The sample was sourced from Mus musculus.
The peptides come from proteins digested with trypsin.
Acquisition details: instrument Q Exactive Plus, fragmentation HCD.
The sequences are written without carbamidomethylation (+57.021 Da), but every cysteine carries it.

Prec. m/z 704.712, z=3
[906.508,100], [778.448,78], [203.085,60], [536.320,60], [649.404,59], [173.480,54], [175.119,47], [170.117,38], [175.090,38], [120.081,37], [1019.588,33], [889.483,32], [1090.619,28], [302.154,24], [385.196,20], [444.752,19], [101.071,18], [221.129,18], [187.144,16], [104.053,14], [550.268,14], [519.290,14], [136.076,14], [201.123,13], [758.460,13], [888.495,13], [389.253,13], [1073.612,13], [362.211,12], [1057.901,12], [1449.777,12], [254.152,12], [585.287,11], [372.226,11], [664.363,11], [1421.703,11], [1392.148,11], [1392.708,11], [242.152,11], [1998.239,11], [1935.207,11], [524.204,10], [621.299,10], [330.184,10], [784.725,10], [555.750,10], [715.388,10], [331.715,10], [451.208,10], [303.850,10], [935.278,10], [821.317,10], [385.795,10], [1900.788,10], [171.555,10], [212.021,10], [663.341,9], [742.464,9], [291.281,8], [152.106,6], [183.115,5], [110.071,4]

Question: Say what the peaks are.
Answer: {"imm(Q)": 101.071, "imm(M)": 104.053, "imm(F)": 120.081, "a2": 175.090, "y1": 175.119, "internal-VT-H2O": 183.115, "internal-VT": 201.123, "b2": 203.085, "internal-IQ": 242.152, "b3": 302.154, "internal-FK[hydroxyisobutyryl]": 362.211, "y2-NH3": 372.226, "b4-H2O": 385.196, "y2": 389.253, "y6-H2O 2+": 444.752, "y3-NH3": 519.290, "y3": 536.320, "b5": 550.268, "y4": 649.404, "y5": 778.448, "y6-H2O": 888.495, "y6-NH3": 889.483, "y6": 906.508, "y7": 1019.588, "y8-NH3": 1073.612, "y8": 1090.619, "y12": 1449.777}

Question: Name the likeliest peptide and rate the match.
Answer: MAVTFIGNSTAIQELFK[hydroxyisobutyryl]R
Assignment confidence: 90%

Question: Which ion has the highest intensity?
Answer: It is y6 at m/z 906.508: the last 6 residues (QELFKR), charge 1+.